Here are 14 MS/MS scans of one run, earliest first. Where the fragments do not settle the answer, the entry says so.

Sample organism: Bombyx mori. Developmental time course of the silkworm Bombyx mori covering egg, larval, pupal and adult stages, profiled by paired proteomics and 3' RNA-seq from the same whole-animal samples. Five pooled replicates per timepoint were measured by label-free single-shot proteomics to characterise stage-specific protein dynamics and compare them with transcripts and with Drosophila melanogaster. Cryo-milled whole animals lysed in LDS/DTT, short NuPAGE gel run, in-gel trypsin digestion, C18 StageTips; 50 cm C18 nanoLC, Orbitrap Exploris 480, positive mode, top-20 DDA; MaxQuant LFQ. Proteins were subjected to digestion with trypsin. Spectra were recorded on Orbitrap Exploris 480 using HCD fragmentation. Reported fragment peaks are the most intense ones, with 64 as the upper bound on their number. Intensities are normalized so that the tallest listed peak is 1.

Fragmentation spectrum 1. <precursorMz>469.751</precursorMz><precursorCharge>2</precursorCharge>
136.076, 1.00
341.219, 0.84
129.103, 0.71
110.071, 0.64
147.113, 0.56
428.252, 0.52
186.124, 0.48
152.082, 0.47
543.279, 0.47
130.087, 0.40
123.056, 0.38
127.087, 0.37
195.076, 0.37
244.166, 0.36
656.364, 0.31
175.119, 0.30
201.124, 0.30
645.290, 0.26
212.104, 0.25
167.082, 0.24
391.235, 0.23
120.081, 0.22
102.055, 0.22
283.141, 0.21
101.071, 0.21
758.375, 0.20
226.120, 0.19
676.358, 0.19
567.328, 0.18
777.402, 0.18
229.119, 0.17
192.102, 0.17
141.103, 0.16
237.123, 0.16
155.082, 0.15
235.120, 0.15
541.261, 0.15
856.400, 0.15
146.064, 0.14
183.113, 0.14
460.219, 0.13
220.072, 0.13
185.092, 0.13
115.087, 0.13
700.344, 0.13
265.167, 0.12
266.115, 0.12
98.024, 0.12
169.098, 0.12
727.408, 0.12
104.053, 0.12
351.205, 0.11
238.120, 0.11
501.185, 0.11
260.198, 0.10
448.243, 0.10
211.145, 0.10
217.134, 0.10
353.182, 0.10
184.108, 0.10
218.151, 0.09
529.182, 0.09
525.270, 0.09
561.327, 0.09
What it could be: {"(+26)-QGAIDSPPK": 0.90}
Mods: an acetaldehyde adduct on the N-terminus | Explained intensity: 40% | Measured neutral mass: 937.487 Da
Peak annotations:
147.113  y1 +K
244.166  y2 +P
341.219  y3 +P
428.252  y4 +S
543.279  y5 +D
656.364  y6 +I
727.408  y7 +A
155.082  b1 +(+26)-Q
212.104  b2 +G
283.141  b3 +A
129.103  y1-H2O
130.087  y1-NH3
525.270  y5-H2O
195.076  b2-NH3
266.115  b3-NH3
127.087  a1
184.108  a2
101.071  immonium Q

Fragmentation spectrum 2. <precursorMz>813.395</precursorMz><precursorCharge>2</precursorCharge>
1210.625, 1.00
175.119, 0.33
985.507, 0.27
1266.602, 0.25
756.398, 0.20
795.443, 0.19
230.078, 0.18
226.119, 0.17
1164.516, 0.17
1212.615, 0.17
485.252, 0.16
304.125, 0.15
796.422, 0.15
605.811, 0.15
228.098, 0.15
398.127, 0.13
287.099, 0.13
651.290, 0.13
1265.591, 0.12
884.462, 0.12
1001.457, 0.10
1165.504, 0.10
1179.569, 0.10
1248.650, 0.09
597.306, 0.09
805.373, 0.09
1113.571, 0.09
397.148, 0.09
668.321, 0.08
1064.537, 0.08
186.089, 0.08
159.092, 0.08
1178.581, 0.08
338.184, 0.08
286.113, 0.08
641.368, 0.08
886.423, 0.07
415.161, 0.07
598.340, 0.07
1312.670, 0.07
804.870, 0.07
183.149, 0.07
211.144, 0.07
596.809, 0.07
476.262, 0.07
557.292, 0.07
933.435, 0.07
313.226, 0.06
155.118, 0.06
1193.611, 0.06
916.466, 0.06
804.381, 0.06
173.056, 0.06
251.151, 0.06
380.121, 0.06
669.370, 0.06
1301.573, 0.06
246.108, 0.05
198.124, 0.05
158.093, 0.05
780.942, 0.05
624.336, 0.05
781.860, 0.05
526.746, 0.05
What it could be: {"GGDGQPQTQSAIFYR picked at isotope +1": 0.99}
Mods: none | Explained intensity: 52% | Measured neutral mass: 1624.775 Da (M+1 peak)
Peak annotations:
175.119  y1 +R
338.184  y2 +Y
485.252  y3 +F
598.340  y4 +I
669.370  y5 +A
756.398  y6 +S
884.462  y7 +Q
985.507  y8 +T
1113.571  y9 +Q
557.292  y9^2
1210.625  y10 +P
605.811  y10^2
230.078  b3 +GGD
287.099  b4 +G
415.161  b5 +Q
158.093  y1-NH3
1193.611  y10-NH3
596.809  y10-H2O^2
597.306  y10-NH3^2
397.148  b5-H2O
398.127  b5-NH3
804.381  precursor-NH3^2
173.056  internal-GD
186.089  internal-GQ
198.124  internal-QP-CO
226.119  internal-QP

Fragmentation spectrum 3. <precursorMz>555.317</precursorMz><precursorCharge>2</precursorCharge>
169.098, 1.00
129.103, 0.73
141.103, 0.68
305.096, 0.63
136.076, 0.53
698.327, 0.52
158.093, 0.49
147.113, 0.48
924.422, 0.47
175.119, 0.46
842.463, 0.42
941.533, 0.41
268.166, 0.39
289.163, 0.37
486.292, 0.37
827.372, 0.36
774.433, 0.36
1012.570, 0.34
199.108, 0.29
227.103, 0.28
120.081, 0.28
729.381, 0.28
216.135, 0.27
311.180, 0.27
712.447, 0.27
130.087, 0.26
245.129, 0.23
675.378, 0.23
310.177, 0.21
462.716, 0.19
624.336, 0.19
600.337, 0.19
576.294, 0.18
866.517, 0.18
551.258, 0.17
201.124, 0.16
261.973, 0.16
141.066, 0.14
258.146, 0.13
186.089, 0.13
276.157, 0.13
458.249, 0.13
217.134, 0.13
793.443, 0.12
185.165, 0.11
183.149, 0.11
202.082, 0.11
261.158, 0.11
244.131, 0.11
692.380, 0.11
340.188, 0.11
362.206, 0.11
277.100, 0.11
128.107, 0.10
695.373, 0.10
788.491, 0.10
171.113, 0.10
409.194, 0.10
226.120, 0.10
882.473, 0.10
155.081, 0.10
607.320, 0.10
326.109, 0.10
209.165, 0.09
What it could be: {"PAVIENPIEK": 0.99}
Mods: none | Explained intensity: 37% | Measured neutral mass: 1108.619 Da
Peak annotations:
147.113  y1 +K
276.157  y2 +E
486.292  y4 +PI
600.337  y5 +N
729.381  y6 +E
842.463  y7 +I
941.533  y8 +V
1012.570  y9 +A
169.098  b2 +PA
268.166  b3 +V
624.336  b6 +IEN
129.103  y1-H2O
130.087  y1-NH3
258.146  y2-H2O
141.103  a2
340.188  internal-PIE

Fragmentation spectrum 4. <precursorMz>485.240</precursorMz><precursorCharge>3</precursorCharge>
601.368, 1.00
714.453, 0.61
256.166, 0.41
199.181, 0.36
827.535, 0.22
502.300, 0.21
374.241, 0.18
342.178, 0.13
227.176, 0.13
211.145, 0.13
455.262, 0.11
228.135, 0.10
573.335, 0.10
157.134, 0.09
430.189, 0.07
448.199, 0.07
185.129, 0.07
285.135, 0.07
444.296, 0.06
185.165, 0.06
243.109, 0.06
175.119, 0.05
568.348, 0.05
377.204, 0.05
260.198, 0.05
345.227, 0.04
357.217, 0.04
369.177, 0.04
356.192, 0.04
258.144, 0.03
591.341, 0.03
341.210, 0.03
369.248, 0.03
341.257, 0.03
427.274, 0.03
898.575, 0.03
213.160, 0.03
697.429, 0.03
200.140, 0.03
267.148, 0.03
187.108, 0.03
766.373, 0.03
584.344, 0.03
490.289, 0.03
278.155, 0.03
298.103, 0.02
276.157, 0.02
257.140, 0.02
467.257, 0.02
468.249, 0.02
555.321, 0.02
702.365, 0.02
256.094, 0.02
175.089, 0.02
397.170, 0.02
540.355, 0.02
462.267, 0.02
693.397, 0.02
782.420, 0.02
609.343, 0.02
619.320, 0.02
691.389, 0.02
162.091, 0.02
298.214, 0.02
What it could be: {"HFYIGDETLTEK picked at isotope +1": 0.85}
Mods: none | Explained intensity: 8% | Measured neutral mass: 1452.698 Da (M+1 peak)
Peak annotations:
276.157  y2 +EK
377.204  y3 +T
490.289  y4 +L
591.341  y5 +T
285.135  b2 +HF
448.199  b3 +Y
258.144  y2-H2O
702.365  y6-H2O
430.189  b3-H2O
257.140  a2

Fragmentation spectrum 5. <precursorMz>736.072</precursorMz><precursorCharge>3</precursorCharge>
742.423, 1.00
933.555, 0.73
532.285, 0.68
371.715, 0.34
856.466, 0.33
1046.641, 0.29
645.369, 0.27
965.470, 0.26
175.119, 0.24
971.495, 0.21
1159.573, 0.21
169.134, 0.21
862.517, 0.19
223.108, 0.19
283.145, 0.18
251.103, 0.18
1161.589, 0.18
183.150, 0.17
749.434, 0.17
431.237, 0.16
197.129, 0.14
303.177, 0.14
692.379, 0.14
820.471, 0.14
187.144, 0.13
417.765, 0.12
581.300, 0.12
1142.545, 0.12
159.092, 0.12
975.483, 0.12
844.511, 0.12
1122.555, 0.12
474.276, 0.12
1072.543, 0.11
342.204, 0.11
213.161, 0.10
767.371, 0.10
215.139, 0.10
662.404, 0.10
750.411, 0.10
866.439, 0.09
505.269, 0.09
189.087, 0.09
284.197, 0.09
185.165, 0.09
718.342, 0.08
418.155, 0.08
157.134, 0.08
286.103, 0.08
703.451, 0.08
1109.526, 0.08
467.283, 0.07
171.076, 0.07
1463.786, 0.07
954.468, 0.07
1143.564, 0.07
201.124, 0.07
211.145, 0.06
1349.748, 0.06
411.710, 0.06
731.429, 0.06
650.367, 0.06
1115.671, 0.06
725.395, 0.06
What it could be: {"LGLIQHSIAISTDNPITQQR picked at isotope +1": 0.99}
Mods: none | Explained intensity: 66% | Measured neutral mass: 2205.194 Da (M+1 peak)
Peak annotations:
175.119  y1 +R
303.177  y2 +Q
431.237  y3 +Q
532.285  y4 +T
645.369  y5 +I
742.423  y6 +P
371.715  y6^2
856.466  y7 +N
971.495  y8 +D
1072.543  y9 +T
1159.573  y10 +S
284.197  b3 +LGL
662.404  b6 +IQH
749.434  b7 +S
862.517  b8 +I
933.555  b9 +A
467.283  b9^2
1046.641  b10 +I
1349.748  b13 +STD
1463.786  b14 +N
725.395  y6-NH3
954.468  y8-NH3
1142.545  y10-NH3
731.429  b7-H2O
844.511  b8-H2O
171.076  internal-ST-H2O
183.150  internal-PI-CO
187.144  internal-IT-CO
189.087  internal-ST
197.129  internal-IT-H2O
201.124  internal-SI
211.145  internal-PI
215.139  internal-IT
418.155  internal-STDN

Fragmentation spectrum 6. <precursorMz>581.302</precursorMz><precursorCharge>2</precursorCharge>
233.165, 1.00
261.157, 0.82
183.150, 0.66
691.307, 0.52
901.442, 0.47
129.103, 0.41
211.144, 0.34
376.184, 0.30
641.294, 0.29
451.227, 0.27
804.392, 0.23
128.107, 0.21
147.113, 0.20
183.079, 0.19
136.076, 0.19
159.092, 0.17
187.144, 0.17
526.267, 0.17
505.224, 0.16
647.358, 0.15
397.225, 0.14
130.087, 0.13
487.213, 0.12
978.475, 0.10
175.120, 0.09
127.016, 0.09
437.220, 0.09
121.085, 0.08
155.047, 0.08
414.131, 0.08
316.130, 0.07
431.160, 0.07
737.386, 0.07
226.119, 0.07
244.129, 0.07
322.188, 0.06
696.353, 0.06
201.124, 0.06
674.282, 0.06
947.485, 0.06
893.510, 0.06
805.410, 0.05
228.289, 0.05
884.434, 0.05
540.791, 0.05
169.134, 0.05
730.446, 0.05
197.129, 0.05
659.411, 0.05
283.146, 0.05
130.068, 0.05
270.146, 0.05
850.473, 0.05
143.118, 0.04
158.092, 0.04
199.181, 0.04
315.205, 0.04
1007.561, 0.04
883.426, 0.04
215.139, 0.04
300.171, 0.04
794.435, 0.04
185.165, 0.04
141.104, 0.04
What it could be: {"FIPLWEN(deam)NK": 0.75, "FIPLWENN(deam)K": 0.20}
Too few site-determining ions to place the modification firmly.
Measured neutral mass: 1160.589 Da
Peak annotations under the best match:
147.113  y1 +K
376.184  y3 +N(deam)N
505.224  y4 +E
691.307  y5 +W
804.392  y6 +L
451.227  y7^2 +P
261.157  b2 +FI
901.442  b7
129.103  y1-H2O
130.087  y1-NH3
244.129  y2-NH3
487.213  y4-H2O
674.282  y5-NH3
883.426  b7-H2O
884.434  b7-NH3
233.165  a2
183.150  internal-IP-CO
211.144  internal-IP
300.171  internal-LW
316.130  internal-WE
397.225  internal-PLW
431.160  internal-WEN(deam)
526.267  internal-PLWE
641.294  internal-PLWEN(deam)
159.092  immonium W

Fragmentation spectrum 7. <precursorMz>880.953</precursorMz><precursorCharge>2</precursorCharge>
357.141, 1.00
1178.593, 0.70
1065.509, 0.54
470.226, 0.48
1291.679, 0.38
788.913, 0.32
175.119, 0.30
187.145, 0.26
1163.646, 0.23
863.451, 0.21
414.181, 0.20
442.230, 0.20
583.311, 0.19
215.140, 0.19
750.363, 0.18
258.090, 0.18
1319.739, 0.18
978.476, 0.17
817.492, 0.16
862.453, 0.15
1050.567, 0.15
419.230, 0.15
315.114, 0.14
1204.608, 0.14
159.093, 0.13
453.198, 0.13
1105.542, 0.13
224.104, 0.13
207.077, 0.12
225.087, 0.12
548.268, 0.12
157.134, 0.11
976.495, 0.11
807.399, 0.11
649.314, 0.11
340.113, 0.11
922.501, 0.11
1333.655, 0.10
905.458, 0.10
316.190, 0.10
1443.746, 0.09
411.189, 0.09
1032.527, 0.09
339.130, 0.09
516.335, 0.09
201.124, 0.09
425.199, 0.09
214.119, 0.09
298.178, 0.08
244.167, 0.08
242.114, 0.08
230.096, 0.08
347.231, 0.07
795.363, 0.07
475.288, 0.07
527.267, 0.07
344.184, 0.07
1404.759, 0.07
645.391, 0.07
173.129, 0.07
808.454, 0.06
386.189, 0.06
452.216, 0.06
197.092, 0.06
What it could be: {"(ac)-QADIILSVETTESNAK": 0.65}
Measured neutral mass: 1759.891 Da
Peak annotations:
419.230  y4
548.268  y5 +E
649.314  y6 +T
750.363  y7 +T
978.476  y9 +VE
1065.509  y10 +S
1178.593  y11 +L
1291.679  y12 +I
1404.759  y13 +I
242.114  b2 +(ac)-QA
357.141  b3 +D
470.226  b4 +I
583.311  b5 +I
201.124  y2-NH3
224.104  b2-H2O
225.087  b2-NH3
339.130  b3-H2O
340.113  b3-NH3
452.216  b4-H2O
453.198  b4-NH3
214.119  a2
442.230  a4

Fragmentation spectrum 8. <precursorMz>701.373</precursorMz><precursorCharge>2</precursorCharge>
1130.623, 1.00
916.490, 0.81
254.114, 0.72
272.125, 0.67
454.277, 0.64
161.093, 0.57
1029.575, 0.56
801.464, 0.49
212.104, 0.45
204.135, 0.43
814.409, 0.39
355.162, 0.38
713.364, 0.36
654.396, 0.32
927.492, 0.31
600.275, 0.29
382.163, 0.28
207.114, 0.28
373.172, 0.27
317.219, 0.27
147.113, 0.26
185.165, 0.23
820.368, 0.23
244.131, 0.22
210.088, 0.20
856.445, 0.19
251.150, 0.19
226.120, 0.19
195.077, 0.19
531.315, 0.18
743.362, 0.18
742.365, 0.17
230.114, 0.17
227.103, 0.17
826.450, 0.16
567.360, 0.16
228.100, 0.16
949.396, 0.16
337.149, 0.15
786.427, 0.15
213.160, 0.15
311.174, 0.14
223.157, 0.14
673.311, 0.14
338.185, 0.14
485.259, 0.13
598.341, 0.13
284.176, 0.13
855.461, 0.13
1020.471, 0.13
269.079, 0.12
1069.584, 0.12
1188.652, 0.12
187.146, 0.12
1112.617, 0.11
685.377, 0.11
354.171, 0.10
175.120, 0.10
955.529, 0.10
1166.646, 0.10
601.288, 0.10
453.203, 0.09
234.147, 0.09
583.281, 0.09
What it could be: {"(ac)-TQTLDFSLHIGK": 0.85}
Mods: acetylation on the N-terminus | Explained intensity: 53% | Measured neutral mass: 1400.731 Da
Peak annotations:
147.113  y1 +K
204.135  y2 +G
317.219  y3 +I
454.277  y4 +H
567.360  y5 +L
654.396  y6 +S
801.464  y7 +F
916.490  y8 +D
1029.575  y9 +L
1130.623  y10 +T
272.125  b2 +(ac)-TQ
373.172  b3 +T
601.288  b5 +LD
1112.617  y10-H2O
254.114  b2-H2O
355.162  b3-H2O
244.131  a2
212.104  internal-QT-H2O
223.157  internal-LH-CO
230.114  internal-QT
251.150  internal-LH
338.185  internal-SLH

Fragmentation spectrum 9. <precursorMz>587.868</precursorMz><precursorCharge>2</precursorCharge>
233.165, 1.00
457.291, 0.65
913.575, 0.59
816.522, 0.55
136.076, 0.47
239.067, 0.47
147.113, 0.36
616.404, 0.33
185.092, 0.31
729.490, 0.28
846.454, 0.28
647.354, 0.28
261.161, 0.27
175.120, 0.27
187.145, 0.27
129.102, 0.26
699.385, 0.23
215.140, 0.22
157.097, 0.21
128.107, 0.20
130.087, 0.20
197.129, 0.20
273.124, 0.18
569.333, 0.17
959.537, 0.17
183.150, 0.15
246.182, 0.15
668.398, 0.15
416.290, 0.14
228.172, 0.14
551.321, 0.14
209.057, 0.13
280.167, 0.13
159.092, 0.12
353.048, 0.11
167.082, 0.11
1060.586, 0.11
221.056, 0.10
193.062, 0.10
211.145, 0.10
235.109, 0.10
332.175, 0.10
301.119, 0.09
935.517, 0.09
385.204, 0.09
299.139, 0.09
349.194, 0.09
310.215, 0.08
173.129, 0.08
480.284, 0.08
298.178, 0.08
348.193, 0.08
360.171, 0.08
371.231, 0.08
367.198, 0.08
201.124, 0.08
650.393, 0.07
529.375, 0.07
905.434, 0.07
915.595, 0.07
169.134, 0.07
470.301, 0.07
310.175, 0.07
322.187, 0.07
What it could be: {"IFPSISIAVVK picked at isotope +1": 0.99}
Mods: none | Explained intensity: 45% | Measured neutral mass: 1173.721 Da (M+1 peak)
Peak annotations:
147.113  y1 +K
246.182  y2 +V
416.290  y4 +AV
529.375  y5 +I
616.404  y6 +S
729.490  y7 +I
816.522  y8 +S
913.575  y9 +P
457.291  y9^2
261.161  b2 +IF
129.102  y1-H2O
130.087  y1-NH3
228.172  y2-H2O
233.165  a2
280.167  internal-PSI-H2O
298.178  internal-PSI
371.231  internal-SIAV
569.333  internal-PSISIA

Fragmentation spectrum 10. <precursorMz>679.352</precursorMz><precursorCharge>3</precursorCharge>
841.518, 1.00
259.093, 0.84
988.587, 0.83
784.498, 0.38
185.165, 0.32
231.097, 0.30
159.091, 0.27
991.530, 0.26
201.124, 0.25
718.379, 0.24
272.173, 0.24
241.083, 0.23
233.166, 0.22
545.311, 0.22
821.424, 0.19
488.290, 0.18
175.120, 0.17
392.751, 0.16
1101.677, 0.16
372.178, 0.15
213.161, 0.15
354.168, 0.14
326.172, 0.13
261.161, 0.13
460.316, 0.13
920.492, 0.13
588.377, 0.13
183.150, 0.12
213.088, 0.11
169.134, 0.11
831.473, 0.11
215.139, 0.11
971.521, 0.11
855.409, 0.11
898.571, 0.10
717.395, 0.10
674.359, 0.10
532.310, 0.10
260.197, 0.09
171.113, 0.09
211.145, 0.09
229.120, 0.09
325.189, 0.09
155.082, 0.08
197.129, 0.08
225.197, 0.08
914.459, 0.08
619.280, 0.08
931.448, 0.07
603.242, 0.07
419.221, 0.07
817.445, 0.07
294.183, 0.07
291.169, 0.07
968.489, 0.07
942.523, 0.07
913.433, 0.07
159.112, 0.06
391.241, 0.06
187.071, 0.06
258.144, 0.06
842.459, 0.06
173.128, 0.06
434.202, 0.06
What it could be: {"IVTASEDNTIAVFEGPPFK picked at isotope +1": 0.99}
Mods: none | Explained intensity: 17% | Measured neutral mass: 2035.034 Da (M+1 peak)
Peak annotations:
294.183  y2 +FK
391.241  y3 +P
488.290  y4 +P
545.311  y5 +G
674.359  y6 +E
821.424  y7 +F
920.492  y8 +V
991.530  y9 +A
213.161  b2 +IV
931.448  b9
913.433  b9-H2O
185.165  a2

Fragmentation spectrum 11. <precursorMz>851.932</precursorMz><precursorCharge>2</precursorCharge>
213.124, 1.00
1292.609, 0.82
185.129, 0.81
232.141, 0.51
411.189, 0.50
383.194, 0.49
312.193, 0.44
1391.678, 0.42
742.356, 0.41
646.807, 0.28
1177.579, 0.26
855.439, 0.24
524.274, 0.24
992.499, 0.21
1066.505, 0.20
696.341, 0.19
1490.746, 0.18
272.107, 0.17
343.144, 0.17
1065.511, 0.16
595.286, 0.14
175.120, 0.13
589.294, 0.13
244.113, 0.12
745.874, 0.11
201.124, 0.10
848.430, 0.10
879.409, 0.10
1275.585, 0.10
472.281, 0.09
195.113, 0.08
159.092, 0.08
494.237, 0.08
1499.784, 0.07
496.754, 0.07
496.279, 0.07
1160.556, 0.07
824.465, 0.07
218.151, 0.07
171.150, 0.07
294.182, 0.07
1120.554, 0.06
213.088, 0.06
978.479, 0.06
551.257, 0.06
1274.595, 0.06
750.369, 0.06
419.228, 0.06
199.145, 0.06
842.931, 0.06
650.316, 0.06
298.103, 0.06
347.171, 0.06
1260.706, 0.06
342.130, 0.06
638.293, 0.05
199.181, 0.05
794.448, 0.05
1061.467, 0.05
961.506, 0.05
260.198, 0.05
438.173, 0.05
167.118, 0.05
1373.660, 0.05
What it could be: {"(carb)-AVVVNGQHIFTFDGR": 0.85}
Mods: carbamylation on the N-terminus | Explained intensity: 23% | Measured neutral mass: 1701.849 Da
Peak annotations:
175.120  y1 +R
232.141  y2 +G
347.171  y3 +D
494.237  y4 +F
595.286  y5 +T
742.356  y6 +F
855.439  y7 +I
992.499  y8 +H
496.754  y8^2
1120.554  y9 +Q
1177.579  y10 +G
589.294  y10^2
1160.556  y10-NH3
1274.595  y11-NH3
1373.660  y12-NH3
842.931  precursor-H2O^2

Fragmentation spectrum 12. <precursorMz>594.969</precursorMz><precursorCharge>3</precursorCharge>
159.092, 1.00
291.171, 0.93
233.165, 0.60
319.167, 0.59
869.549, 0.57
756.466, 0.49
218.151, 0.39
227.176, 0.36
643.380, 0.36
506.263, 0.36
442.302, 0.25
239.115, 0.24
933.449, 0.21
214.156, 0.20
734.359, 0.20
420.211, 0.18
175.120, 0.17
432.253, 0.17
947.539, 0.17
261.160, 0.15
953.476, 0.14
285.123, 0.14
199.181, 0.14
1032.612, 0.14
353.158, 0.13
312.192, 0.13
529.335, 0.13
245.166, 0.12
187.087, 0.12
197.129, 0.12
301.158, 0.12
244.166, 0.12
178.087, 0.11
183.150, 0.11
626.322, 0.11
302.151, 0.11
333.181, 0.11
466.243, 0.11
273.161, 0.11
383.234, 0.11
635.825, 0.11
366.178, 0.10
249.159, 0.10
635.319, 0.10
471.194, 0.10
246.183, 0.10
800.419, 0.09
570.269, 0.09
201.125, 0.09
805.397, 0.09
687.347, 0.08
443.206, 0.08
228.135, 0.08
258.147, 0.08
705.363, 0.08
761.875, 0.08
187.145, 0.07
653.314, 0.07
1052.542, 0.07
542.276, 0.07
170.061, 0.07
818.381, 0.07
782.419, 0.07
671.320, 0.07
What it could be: {"FLAFDHVTFWVSN(deam)AK": 0.98}
Mods: deamidation on N13 | Explained intensity: 27% | Measured neutral mass: 1781.885 Da
Peak annotations:
218.151  y2 +AK
333.181  y3 +N(deam)
420.211  y4 +S
705.363  y6 +WV
953.476  y8 +TF
1052.542  y9 +V
761.875  y13^2
261.160  b2 +FL
366.178  b6^2
466.243  b8^2 +VT
201.125  y2-NH3
687.347  y6-H2O
233.165  a2
159.092  immonium W

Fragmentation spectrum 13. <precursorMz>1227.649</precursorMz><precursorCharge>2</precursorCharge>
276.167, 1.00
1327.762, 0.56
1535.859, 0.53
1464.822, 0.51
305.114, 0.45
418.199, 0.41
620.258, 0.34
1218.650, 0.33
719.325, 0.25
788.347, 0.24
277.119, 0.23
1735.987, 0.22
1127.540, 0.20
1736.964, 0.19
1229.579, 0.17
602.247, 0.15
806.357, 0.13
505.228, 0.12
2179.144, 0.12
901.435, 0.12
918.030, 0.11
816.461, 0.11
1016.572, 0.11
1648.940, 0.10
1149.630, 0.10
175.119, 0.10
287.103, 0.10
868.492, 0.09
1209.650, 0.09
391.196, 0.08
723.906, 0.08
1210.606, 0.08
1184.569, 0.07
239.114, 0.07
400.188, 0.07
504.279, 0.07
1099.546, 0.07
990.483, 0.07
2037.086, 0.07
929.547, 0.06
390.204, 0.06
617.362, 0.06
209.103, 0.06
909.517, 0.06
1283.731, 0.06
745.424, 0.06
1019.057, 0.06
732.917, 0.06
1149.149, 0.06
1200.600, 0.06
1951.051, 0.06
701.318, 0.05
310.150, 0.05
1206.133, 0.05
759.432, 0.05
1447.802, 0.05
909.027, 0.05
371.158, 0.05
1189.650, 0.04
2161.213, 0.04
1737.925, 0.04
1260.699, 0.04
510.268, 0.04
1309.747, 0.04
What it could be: {"(ac)-DFLSDVSIAHTPLSLAQLLDTR": 0.90}
Mods: acetylation on the N-terminus | Explained intensity: 87% | Measured neutral mass: 2453.283 Da
Peak annotations:
175.119  y1 +R
276.167  y2 +T
391.196  y3 +D
504.279  y4 +L
617.362  y5 +L
745.424  y6 +Q
816.461  y7 +A
929.547  y8 +L
1016.572  y9 +S
1327.762  y12 +TPL
1464.822  y13 +H
732.917  y13^2
1535.859  y14 +A
1648.940  y15 +I
1735.987  y16 +S
868.492  y16^2
918.030  y17^2 +V
2037.086  y19 +SD
1019.057  y19^2
305.114  b2 +(ac)-DF
418.199  b3 +L
505.228  b4 +S
620.258  b5 +D
719.325  b6 +V
806.357  b7 +S
990.483  b9 +IA
1127.540  b10 +H
2179.144  b20
1309.747  y12-H2O
1447.802  y13-NH3
723.906  y13-H2O^2
759.432  y14-H2O^2
909.027  y17-H2O^2
909.517  y17-NH3^2
287.103  b2-H2O
400.188  b3-H2O
602.247  b5-H2O
701.318  b6-H2O
788.347  b7-H2O
901.435  b8-H2O
277.119  a2
390.204  a3
1099.546  a10
1218.650  precursor-H2O^2
209.103  internal-AH
239.114  internal-HT
310.150  internal-AHT

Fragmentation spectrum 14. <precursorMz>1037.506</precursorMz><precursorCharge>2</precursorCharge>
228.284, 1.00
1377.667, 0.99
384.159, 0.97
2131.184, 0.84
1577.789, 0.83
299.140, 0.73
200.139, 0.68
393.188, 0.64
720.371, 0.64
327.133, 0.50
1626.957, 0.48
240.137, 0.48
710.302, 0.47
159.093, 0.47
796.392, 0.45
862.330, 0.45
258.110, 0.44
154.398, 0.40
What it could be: {"YYGITVTDDNLVVIDW(diox)R": 0.40}
Measured neutral mass: 2072.997 Da
Peak annotations:
393.188  y2 +W(diox)R
720.371  y5 +VID
1377.667  y11
1577.789  y13 +TV
327.133  b2 +YY
384.159  b3 +G
299.140  a2
159.093  immonium W